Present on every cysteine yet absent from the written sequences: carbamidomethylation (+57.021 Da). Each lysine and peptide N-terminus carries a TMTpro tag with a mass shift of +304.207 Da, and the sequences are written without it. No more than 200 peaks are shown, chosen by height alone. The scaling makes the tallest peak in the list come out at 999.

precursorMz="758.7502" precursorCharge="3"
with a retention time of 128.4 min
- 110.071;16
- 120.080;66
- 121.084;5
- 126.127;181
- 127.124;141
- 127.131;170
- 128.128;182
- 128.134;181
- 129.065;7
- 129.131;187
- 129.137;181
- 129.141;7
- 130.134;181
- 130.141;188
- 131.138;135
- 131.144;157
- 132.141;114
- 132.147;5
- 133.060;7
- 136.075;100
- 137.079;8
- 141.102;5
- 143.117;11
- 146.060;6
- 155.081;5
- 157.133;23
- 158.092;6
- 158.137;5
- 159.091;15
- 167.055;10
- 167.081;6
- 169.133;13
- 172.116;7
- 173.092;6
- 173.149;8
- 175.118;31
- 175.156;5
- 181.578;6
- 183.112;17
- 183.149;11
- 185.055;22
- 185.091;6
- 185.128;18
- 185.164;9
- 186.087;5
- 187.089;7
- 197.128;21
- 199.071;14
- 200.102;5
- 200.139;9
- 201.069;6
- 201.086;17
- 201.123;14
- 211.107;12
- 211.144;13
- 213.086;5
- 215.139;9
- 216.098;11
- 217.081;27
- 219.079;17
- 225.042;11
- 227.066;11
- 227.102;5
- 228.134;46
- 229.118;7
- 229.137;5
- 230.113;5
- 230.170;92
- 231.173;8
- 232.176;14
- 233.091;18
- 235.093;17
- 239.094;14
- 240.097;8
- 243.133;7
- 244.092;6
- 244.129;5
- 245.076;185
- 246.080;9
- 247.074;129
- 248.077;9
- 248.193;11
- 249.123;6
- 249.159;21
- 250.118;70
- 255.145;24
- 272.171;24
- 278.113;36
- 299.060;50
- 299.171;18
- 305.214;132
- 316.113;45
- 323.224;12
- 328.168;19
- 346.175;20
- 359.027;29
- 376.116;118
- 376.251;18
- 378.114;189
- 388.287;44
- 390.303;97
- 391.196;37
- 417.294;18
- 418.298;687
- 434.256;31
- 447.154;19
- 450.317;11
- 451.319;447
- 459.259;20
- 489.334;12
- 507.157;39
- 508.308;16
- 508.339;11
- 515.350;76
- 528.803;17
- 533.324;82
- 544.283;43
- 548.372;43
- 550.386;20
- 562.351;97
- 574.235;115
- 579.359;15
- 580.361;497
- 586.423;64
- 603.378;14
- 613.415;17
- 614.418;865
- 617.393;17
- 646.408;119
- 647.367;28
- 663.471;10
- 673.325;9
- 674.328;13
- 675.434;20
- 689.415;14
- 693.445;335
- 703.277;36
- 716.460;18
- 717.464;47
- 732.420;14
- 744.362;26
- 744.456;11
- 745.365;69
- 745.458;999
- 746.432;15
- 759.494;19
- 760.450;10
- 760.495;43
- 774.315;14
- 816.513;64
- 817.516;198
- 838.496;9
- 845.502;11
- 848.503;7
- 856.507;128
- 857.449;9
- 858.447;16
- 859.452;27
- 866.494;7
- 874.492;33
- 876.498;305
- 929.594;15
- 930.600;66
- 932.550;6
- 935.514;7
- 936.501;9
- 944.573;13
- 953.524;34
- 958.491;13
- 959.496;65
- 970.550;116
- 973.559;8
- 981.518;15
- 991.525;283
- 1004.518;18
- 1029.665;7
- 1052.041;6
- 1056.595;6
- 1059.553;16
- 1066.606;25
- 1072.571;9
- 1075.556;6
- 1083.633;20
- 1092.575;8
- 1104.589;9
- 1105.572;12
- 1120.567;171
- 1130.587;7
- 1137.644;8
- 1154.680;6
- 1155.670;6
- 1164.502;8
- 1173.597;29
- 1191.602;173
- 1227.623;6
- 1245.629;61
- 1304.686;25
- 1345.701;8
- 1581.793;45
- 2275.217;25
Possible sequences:
1. LPVMMDEALNYLEK [99%]
Precursor error: -0.4 ppm | Backbone bonds with an ion: 13 of 13 | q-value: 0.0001 | Observed mass: 2273.229 Da | Residues whose order the peaks leave open: none
Peak identities: 126.127 (tag reporter) | 127.124 (tag reporter) | 127.131 (tag reporter) | 128.128 (tag reporter) | 128.134 (tag reporter) | 129.131 (tag reporter) | 129.137 (tag reporter) | 129.141 (tag reporter) | 130.134 (tag reporter) | 130.141 (tag reporter) | 131.138 (tag reporter) | 131.144 (tag reporter) | 132.141 (tag reporter) | 132.147 (tag reporter) | 136.075 (imm(Y)) | 137.079 (imm(Y) iso1) | 157.133 (int(AL-CO)) | 158.137 (int(AL-CO) iso1) | 169.133 (int(PV-CO)) | 173.092 (int(EA-CO)) | 185.128 (int(AL)) | 197.128 (int(PV)) | 200.139 (int(LN-CO)) | 201.086 (int(EA)) | 215.139 (int(LE-CO)) | 217.081 (int(DE-CO)) | 219.079 (int(MD-CO)) | 227.066 (int(DE-H2O)) | 228.134 (int(LN)) | 229.137 (int(LN) iso1) | 243.133 (int(LE)) | 245.076 (int(DE)) | 246.080 (int(DE) iso1) | 247.074 (int(MD)) | 248.077 (int(MD) iso1) | 250.118 (int(NY-CO)) | 278.113 (int(NY)) | 299.171 (int(ALN)) | 305.214 (whole tag) | 316.113 (int(DEA)) | 328.168 (int(PVM)) | 376.116 (int(MDE)) | 378.114 (int(MMD)) | 390.303 (a1) | 391.196 (int(LNY)) | 418.298 (b1) | 447.154 (int(MDEA)) | 451.319 (y1) | 507.157 (int(MMDE)) | 515.350 (b2) | 562.351 (y2-H2O) | 574.235 (int(PVMMD)) | 580.361 (y2) | 586.423 (a3) | 614.418 (b3) | 675.434 (y3-H2O) | 693.445 (y3) | 703.277 (int(PVMMDE)) | 717.464 (a4) | 745.458 (b4) | 838.496 (y4-H2O) | 848.503 (a5) | 856.507 (y4) | 876.498 (b5) | 953.524 (y5-NH3) | 970.550 (y5) | 991.525 (b6) | 1066.606 (y6-NH3) | 1083.633 (y6) | 1092.575 (a7) | 1120.567 (b7) | 1137.644 (y7-NH3) | 1154.680 (y7) | 1173.597 (b8-H2O) | 1191.602 (b8) | 1304.686 (b9) | 1581.793 (b11)

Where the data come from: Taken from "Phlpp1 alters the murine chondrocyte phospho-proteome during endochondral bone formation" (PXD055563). The sample material stems from Mus musculus. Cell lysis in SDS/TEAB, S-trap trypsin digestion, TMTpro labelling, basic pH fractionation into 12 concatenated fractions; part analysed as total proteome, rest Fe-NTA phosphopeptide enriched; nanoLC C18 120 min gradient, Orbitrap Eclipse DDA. Sample details: material: chondrocytes; extract: total protein (unenriched); fraction: 11. Digestion protease: trypsin.